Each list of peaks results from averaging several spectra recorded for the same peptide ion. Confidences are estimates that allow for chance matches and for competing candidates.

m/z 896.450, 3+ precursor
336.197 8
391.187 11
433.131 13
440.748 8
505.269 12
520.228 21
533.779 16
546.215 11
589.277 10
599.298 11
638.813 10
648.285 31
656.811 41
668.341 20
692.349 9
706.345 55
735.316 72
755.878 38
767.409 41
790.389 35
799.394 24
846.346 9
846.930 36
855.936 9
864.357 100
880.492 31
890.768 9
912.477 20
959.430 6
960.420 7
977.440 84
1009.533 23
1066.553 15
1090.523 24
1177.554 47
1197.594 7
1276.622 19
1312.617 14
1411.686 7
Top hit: HVVFGQVLEGMDVVSLIESQETDR
Confidence: high, 99%
Mods: none; Cleavages seen: 17 of 23
Peaks accounted for: 391.187 (y3) | 520.228 (y4) | 648.285 (y5) | 735.316 (y6) | 864.357 (y7) | 977.440 (y8) | 1090.523 (y9) | 1177.554 (y10) | 589.277 (y10^2) | 1276.622 (y11) | 638.813 (y11^2) | 336.197 (b3) | 668.341 (b6) | 767.409 (b7) | 880.492 (b8) | 440.748 (b8^2) | 1009.533 (b9) | 505.269 (b9^2) | 1066.553 (b10) | 533.779 (b10^2) | 1197.594 (b11) | 599.298 (b11^2) | 1312.617 (b12) | 656.811 (b12^2) | 1411.686 (b13) | 706.345 (b13^2) | 755.878 (b14^2) | 799.394 (b15^2) | 855.936 (b16^2) | 912.477 (b17^2) | 846.346 (y7-18) | 959.430 (y8-18) | 960.420 (y8-17) | 790.389 (b15-18^2) | 846.930 (b16-18^2) | 890.768 (precursor-17^3) | 433.131 (int(EGMD))

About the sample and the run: The origin of the sample is Zea mays. Ion dissociation was performed by CID.